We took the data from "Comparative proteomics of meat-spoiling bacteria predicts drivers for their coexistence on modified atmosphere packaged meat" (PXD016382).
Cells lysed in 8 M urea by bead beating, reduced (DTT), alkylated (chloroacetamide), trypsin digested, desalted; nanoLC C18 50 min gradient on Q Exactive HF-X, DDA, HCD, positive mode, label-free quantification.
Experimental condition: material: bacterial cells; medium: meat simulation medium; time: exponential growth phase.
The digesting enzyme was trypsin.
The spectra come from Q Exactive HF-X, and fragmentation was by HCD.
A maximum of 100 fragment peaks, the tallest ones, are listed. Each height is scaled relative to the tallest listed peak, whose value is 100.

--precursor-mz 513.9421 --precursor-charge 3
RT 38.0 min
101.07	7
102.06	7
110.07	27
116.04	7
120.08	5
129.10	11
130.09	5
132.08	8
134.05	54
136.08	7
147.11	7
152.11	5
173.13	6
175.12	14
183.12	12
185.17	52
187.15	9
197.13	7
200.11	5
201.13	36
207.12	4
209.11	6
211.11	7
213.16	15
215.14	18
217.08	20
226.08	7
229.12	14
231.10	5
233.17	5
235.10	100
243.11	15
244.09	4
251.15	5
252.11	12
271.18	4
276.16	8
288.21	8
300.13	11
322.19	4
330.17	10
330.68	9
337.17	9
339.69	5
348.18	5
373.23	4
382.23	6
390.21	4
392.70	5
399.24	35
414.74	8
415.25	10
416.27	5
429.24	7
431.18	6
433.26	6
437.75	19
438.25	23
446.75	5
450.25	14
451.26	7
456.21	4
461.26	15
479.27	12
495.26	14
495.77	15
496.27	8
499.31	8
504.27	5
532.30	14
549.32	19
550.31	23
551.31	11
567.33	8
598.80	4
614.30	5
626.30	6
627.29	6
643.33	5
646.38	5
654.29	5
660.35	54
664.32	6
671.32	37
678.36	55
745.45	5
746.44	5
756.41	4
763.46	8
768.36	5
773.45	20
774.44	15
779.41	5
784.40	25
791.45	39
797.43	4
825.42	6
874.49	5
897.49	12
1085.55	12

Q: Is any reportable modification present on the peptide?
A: The answer is no.

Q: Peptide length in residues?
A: Length: 14 residues.

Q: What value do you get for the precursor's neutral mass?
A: 1538.804 Da; that is (m/z − 1.00728) times 3.

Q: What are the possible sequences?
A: LVNQGMILGSNHEK
Reliability: 99%

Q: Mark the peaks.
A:
y1+	147.11
y2+	276.16
y3++	207.12
y5+	614.30
y6+	671.32
y7+	784.40
y7++	392.70
y8+	897.49
y10+	1085.55
b2+	213.16
b6+	643.33
b7+	756.41
y1-H2O+	129.10
y1-NH3+	130.09
y6-NH3+	654.29
b5-NH3+	495.26
a2+	185.17
immonium Q	101.07
immonium E	102.06
immonium H	110.07

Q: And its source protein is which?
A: Leucine--tRNA ligase (leuS, A0AB35FZN8, Leuconostoc gelidum), residues 562 to 575 (shared; other genes: 1).

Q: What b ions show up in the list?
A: b2, b6 and b7.

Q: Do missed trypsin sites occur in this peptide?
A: No.

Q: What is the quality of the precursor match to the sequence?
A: The m/z calculates to 513.9364, so the error is +11.0 ppm.